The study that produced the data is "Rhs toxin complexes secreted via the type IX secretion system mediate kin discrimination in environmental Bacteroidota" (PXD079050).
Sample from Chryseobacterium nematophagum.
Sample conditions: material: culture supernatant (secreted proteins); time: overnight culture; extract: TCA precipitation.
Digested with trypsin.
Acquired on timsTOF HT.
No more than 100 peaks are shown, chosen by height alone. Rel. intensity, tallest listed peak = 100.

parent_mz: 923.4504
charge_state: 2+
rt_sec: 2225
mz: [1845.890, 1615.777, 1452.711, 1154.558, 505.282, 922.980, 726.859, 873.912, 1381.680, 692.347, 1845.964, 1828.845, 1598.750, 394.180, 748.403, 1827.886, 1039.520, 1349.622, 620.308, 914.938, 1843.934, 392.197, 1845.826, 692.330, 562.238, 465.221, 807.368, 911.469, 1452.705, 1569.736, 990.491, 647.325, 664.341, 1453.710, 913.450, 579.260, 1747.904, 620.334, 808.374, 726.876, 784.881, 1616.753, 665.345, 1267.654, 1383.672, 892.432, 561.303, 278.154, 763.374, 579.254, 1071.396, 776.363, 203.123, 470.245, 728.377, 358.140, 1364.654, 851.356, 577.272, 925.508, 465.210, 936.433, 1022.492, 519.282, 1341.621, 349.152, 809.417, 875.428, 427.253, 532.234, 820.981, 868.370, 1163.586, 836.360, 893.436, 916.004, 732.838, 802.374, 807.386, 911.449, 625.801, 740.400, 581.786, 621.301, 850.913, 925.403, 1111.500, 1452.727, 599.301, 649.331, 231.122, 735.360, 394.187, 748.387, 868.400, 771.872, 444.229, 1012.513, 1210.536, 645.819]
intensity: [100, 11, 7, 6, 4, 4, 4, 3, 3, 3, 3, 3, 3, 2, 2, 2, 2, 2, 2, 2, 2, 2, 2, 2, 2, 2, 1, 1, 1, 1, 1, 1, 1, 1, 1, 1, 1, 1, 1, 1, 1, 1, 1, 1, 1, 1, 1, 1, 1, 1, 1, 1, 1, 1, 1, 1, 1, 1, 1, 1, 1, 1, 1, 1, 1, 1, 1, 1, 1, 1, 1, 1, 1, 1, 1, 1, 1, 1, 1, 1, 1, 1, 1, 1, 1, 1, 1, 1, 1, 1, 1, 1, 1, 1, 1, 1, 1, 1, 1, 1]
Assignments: y2 = 278.154 | y3 = 392.197 | y4 = 505.282 | y5 = 620.308 | y6 = 748.403 | y7 = 911.469 | y8 = 1039.520 | y9 = 1154.558 | y10 = 1267.654 | y11 = 1381.680 | y12 = 1452.711 | y12++ = 726.859 | y13 = 1615.777 | y14++ = 873.912 | b3 = 394.180 | b4 = 465.221 | b5 = 579.260 | b6 = 692.347 | b7 = 807.368 | b11 = 1341.621 | b13++ = 784.881 | y8-NH3 = 1022.492 | y10-NH3++ = 625.801 | y11-NH3 = 1364.654 | y13-NH3 = 1598.750 | b5-NH3 = 562.238 | b13-NH3++ = 776.363 | a2 = 203.123 | p-NH3++ = 914.938 | p = 1845.890 | int YAN = 349.152 | b7 iso1 = 808.374 | y12 iso1 = 1453.710
Leading candidate: VMYANIDQYKDLNMK (prob. 99%)
Calculated monoisotopic mass: 1844.8801 Da; Matched intensity: 74%; Bond coverage: 13 of 14